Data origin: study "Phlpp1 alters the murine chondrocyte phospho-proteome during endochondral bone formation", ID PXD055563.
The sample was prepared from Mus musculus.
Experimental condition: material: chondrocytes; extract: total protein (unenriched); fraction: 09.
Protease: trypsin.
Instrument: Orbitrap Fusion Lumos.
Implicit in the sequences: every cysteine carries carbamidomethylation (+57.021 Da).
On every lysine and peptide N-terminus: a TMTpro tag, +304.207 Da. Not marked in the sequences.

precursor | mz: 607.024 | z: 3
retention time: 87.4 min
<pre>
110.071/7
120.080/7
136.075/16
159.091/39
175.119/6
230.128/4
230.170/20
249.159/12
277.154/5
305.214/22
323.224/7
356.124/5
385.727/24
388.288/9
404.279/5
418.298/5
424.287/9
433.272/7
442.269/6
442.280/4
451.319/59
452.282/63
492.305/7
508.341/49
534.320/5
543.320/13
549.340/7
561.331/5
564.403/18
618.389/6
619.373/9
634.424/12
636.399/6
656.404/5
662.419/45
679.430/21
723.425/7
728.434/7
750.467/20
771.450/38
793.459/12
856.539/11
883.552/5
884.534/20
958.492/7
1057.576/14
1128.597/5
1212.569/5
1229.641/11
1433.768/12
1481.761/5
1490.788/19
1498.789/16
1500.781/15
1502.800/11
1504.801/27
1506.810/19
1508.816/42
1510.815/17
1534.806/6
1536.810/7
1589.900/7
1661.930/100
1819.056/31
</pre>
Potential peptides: no confident match
Precursor neutral mass: 1818.050 Da